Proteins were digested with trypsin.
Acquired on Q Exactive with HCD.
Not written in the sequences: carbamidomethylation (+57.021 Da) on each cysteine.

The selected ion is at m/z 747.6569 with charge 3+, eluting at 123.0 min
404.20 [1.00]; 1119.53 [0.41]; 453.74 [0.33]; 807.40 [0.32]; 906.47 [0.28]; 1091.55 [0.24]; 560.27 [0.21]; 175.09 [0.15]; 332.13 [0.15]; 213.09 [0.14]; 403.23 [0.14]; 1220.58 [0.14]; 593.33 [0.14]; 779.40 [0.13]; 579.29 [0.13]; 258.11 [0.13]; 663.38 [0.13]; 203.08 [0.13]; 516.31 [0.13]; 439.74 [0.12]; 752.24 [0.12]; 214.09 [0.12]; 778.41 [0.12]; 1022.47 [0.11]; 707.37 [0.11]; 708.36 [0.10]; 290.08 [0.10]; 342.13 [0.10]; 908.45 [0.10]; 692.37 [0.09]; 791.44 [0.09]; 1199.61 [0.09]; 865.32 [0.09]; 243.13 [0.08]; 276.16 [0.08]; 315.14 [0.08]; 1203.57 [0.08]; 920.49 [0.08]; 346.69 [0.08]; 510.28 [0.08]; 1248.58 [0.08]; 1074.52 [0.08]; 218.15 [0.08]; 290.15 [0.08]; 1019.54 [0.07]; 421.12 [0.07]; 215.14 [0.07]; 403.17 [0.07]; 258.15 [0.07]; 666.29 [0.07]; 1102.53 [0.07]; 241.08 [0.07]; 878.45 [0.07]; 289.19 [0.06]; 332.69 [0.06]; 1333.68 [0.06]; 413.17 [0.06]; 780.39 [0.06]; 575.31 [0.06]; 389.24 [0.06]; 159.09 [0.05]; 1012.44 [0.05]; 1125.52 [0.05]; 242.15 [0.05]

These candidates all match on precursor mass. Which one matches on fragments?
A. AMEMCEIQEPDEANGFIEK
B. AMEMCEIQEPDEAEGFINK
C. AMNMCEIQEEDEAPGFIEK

Answer: A, AMEMCEIQEPDEANGFIEK. The counts of b and y ions that match are 13 for A, 10 for B and 4 for C.

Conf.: secure, 99%
Peak identities: 175.09 [a2], 203.08 [b2], 258.15 [y2-H2O], 276.16 [y2], 332.13 [b3], 342.13 [int. EPD], 389.24 [y3], 403.17 [int. CEI], 413.17 [int. PDEA], 421.12 [int. EMC], 560.27 [y10++], 593.33 [y5], 707.37 [y6], 752.24 [b6], 778.41 [y7], 865.32 [b7], 1022.47 [y9], 1119.53 [y10], 1248.58 [y11]